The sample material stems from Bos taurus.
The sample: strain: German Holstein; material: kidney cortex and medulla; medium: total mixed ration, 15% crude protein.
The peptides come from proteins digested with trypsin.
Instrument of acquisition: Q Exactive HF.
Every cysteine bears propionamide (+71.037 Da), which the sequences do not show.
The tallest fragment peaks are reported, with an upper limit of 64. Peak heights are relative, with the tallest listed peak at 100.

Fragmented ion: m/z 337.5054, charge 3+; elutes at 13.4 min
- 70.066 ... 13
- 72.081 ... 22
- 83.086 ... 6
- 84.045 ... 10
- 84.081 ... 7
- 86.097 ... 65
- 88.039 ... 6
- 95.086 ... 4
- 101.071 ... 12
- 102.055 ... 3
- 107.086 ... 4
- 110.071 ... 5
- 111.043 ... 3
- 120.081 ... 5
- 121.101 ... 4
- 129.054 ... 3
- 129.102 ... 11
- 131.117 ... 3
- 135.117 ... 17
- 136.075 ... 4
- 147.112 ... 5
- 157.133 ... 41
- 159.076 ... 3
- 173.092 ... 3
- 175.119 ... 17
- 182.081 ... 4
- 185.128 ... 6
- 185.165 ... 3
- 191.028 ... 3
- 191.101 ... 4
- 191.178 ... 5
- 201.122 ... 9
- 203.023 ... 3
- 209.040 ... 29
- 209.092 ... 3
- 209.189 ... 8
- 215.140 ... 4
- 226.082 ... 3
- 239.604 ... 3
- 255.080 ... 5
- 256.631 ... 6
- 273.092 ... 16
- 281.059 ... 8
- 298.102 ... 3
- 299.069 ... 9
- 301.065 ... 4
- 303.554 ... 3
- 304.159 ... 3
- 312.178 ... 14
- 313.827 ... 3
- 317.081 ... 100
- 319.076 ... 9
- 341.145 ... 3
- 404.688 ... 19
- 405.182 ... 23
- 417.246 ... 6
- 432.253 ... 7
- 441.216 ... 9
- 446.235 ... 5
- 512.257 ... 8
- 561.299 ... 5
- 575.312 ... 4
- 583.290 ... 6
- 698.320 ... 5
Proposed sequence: ALQDAAEHR - firm, 99%
Modified residues: none; Formula: C41H67N15O15; Calculated mass: 1009.4941 Da; Error: +0.3 ppm; Intensity explained: 41%; Backbone bonds with an ion: 8 of 8; Protein: Small ribosomal subunit protein mS26 (MRPS26, Q3SZ86); Protein positions: 95-103; Protein's organism: Bos taurus; Precursor neutral mass: 1009.494 Da; Order taken from the database: none
Annotation:
y1	175.119
y2	312.178
y3	441.216
y4	512.257
y4 2+	256.631
y5	583.290
y6	698.320
y8 3+	313.827
b2	185.128
y6-NH3 2+	341.145
y7-H2O 2+	404.688
y7-NH3 2+	405.182
a2	157.133
Imm-E-H2O	84.045
Imm-L/I	86.097
Imm-D	88.039
Imm-Q	101.071
Imm-E	102.055
Imm-H	110.071